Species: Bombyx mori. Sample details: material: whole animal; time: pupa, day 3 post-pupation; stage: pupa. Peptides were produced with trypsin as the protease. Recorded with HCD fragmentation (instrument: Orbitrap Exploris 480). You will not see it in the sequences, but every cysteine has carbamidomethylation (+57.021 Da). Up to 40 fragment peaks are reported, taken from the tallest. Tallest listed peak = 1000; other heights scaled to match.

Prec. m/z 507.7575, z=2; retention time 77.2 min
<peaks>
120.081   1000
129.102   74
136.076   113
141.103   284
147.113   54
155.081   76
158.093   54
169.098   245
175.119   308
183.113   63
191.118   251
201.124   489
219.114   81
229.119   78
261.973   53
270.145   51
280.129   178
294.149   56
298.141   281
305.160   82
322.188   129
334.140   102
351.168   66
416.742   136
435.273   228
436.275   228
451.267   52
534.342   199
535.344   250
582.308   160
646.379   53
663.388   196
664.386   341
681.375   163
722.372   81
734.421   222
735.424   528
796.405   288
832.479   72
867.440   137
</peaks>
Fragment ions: F immonium at 120.081 | Y immonium at 136.076 | y1-NH3 at 158.093 | y1 at 175.119 | a2 at 191.118 | b2 at 219.114 | b3 at 334.140 | y3 at 451.267 | y4 at 582.308 | y5 at 681.375 | y6 at 796.405 | y7 at 867.440
Match: FADVMIYR
Estimated confidence: 0.99
Modified residues: none
Formula: C47H71N11O12S
Monoisotopic mass: 1013.5004 Da
Mass error: +0.0 ppm
Explained intensity: 36%
Cleavages seen: 6 of 7
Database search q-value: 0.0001
Order not fixed by the main ion series: I6-Y7